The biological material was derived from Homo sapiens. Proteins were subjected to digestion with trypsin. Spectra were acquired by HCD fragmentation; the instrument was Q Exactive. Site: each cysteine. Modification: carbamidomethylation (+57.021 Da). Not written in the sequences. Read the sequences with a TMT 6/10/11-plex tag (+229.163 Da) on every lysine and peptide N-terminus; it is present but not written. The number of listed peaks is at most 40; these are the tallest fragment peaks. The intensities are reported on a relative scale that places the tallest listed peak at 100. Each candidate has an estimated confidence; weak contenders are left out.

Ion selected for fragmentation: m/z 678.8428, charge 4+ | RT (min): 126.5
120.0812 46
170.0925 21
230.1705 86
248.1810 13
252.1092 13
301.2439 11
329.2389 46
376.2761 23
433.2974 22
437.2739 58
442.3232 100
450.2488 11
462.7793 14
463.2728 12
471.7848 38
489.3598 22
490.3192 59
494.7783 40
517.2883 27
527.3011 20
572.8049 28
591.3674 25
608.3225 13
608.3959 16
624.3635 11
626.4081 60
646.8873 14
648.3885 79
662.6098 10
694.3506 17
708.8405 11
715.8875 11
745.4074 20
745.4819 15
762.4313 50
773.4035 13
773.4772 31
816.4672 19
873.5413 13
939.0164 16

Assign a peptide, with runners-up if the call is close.
VIPSFM(ox)CQAGDFTNHNGTGGK
Posterior probability: 0.90
Other contenders: -

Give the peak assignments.
ion	m/z
immonium F	120.0812
tag ion	230.1705
int NH	252.1092
a1	301.2439
b1	329.2389
y1	376.2761
y2	433.2974
b2	442.3232
y7++	450.2488
y3	490.3192
y4	591.3674
b4-H2O	608.3959
b4	626.4081
y5	648.3885
y12-NH3++	708.8405
y6-NH3	745.4074
a5	745.4819
y6	762.4313
b5	773.4772

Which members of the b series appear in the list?
b1, b2, b4 and b5.

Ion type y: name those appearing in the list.
y1, y2, y3, y4, y5, y6 and y7.

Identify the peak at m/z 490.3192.
It is y3 at m/z 490.3192: the last 3 residues (GGK), charge 1+.

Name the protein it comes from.
Peptidyl-prolyl cis-trans isomerase F, mitochondrial (PPIF, P30405), residues 98 to 118.